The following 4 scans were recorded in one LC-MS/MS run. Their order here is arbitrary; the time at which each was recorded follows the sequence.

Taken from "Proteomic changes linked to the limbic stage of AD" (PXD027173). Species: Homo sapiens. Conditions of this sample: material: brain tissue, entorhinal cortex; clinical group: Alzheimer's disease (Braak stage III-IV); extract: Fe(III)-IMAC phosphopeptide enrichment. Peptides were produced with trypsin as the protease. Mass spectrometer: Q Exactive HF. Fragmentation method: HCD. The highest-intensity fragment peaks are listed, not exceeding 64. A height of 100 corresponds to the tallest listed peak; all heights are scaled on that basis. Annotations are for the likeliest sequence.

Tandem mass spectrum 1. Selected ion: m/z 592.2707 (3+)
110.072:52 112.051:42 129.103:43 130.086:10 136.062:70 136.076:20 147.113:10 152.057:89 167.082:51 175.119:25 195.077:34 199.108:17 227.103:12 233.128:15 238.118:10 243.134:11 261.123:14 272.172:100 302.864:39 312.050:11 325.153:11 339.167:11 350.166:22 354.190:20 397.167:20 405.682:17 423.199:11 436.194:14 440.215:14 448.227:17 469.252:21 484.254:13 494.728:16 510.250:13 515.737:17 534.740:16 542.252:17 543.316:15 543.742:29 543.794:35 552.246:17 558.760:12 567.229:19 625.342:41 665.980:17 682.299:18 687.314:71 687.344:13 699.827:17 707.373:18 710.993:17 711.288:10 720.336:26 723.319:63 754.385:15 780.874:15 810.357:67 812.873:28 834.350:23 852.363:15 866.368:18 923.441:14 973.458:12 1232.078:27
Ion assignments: y1 +R at 175.119 | y2 +P at 272.172 | y4 +NT(+79.97) at 567.229 | y6 +GV at 723.319 | y7 +E at 852.363 | b3 +VC(+57.02)H at 397.167 | b4 +L at 510.250 | b6 +GD at 682.299 | b7 +Q at 810.357 | b7(2+) at 405.682 | b8 +L at 923.441 | y4-98 at 469.252 | y6-98 at 625.342 | y7-98 at 754.385 | y7-18 at 834.350 | internal HLGD at 423.199 | H immonium at 110.072
Best hit: VC(+57.02)HLGDQLEGVNT(+79.97)PR
Estimated confidence: very high, 99%
Alternative assignments: none
Retention time: 69.1 min

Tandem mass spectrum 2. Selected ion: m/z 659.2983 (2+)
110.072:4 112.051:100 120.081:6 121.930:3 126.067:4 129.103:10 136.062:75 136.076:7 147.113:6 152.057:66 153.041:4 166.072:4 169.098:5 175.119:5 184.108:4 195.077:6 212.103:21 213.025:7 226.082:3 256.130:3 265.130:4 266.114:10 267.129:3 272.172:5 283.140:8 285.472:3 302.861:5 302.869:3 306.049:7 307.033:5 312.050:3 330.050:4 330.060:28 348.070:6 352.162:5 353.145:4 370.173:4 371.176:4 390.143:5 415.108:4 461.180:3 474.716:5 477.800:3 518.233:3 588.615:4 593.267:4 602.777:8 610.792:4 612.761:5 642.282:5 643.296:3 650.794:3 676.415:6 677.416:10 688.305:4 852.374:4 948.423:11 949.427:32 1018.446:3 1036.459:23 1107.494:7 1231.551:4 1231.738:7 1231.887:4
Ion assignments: y1 +K at 147.113 | y2 +Y(+79.97) at 390.143 | y3 +A at 461.180 | y5 +NL at 688.305 | y7 +PY at 948.423 | y7(2+) at 474.716 | y8(2+) +S at 518.233 | b2 +NP at 212.103 | b3 +A at 283.140 | b4 +S at 370.173 | y1-18 at 129.103 | y10-18(2+) at 593.267 | b2-17 at 195.077 | b3-18 at 265.130 | b3-17 at 266.114 | b4-18 at 352.162 | b4-17 at 353.145 | a2 at 184.108 | Y immonium at 136.076
Best hit: NPASPYNLAY(+79.97)K
Estimated confidence: very high, 99%
Alternative assignments: none
Retention time: 72.2 min

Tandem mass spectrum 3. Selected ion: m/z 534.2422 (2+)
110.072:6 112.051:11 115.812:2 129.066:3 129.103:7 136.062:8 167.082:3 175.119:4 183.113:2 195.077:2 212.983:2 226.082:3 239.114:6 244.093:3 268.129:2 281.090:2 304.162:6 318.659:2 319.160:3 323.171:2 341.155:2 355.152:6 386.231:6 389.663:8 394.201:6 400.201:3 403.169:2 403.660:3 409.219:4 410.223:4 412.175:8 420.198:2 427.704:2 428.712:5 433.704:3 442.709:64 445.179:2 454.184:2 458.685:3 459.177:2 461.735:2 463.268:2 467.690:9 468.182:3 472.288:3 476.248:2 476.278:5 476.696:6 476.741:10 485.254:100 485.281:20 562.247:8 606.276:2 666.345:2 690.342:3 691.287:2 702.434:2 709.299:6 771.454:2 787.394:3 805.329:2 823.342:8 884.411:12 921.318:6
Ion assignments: y1 +R at 175.119 | y2 +E at 304.162 | y4 +EE at 562.247 | y5 +K at 690.342 | y6 +P at 787.394 | y6(2+) at 394.201 | b2 +IS(+79.97) at 281.090 | y7-98(2+) at 428.712 | b2-98 at 183.113 | b6-98 at 666.345 | precursor-98(2+) at 485.254
Best hit: IS(+79.97)PKEEER
Estimated confidence: very high, 99%
Alternative assignments: none
Retention time: 18.5 min

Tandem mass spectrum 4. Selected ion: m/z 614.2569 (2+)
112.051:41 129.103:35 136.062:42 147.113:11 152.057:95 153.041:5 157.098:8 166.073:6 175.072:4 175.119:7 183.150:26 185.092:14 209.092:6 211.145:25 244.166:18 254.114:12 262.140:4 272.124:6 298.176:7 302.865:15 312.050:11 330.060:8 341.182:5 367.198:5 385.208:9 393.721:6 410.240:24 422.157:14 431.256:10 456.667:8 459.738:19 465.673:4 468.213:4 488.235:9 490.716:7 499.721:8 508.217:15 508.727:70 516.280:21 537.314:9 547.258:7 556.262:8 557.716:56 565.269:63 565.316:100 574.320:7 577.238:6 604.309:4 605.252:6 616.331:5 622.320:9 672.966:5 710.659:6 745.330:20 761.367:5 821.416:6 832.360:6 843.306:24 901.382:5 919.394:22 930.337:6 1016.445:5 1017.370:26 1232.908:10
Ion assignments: y1 +K at 147.113 | y2 +P at 244.166 | y4 +PS(+79.97) at 508.217 | y7 +PAS(+79.97) at 843.306 | y7(2+) at 422.157 | y8 +S at 930.337 | y8(2+) at 465.673 | y9 +S at 1017.370 | y10(2+) +P at 557.716 | b2 +LP at 211.145 | b3 +S at 298.176 | b4 +S at 385.208 | y1-18 at 129.103 | y4-98 at 410.240 | y5-98 at 577.238 | y7-98 at 745.330 | y8-98 at 832.360 | y8-18(2+) at 456.667 | y9-98 at 919.394 | y10-98 at 1016.445 | y10-98(2+) at 508.727 | b4-18 at 367.198 | b7-98 at 622.320 | a2 at 183.150 | precursor-98(2+) at 565.269 | precursor-18(2+) at 605.252 | internal PS-28 at 157.098 | internal SS at 175.072 | internal PS at 185.092 | internal PSS-18 at 254.114 | internal PSS at 272.124
Best hit: LPSSPAS(+79.97)PS(+79.97)PK
Estimated confidence: very high, 99%
Alternative assignments: none
Retention time: 52.5 min